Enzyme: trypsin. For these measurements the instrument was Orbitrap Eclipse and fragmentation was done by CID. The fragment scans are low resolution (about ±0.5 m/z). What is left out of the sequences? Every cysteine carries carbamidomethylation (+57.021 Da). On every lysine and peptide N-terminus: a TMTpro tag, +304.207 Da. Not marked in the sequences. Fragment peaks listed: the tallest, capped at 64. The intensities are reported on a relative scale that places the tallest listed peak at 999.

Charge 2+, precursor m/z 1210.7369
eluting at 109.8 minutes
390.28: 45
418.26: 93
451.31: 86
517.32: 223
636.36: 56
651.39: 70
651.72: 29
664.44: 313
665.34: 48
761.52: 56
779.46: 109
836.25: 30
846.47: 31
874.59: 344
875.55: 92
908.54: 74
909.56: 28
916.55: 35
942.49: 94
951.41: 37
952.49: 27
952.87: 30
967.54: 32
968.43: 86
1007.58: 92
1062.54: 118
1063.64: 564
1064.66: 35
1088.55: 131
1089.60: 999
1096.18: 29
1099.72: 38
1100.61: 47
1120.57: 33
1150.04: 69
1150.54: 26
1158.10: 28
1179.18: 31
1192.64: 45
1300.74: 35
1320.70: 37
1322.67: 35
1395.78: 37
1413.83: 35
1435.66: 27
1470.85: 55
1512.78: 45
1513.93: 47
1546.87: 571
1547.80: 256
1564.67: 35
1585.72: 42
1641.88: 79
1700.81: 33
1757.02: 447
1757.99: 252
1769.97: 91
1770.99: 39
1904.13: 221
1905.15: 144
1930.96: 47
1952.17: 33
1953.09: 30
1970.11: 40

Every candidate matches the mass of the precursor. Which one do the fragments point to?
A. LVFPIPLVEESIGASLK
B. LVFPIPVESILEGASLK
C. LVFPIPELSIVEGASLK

Best fit: C
Totals of matched b and y ions: 15 for A, 17 for B and 23 for C.

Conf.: 99%
Annotation: 1546.87 y12 | 1757.02 y14 | 874.59 b5 | 664.44 b3 | 1547.80 y12 M+1 | 1757.99 y14 M+1 | 517.32 b2 | 1904.13 y15 | 1905.15 y15 M+1 | 779.46 y5 | 418.26 b1 | 1007.58 y7 | 875.55 b5 M+1 | 1769.97 b14 | 451.31 y1 | 908.54 y6 | 651.39 y3 | 636.36 a3 | 665.34 b3 M+1 | 1513.93 b11 M+1 | 1100.61 b7 | 390.28 a1 | 1512.78 b11 | 1970.11 b16 | 1770.99 b14 M+1 | 1320.70 y10 | 1395.78 b10-H2O | 1413.83 b10 | 1300.74 b9 | 1120.57 y8 | 1952.17 b16-H2O | 846.47 a5 | 1953.09 b16-H2O M+1 | 909.56 y6 M+1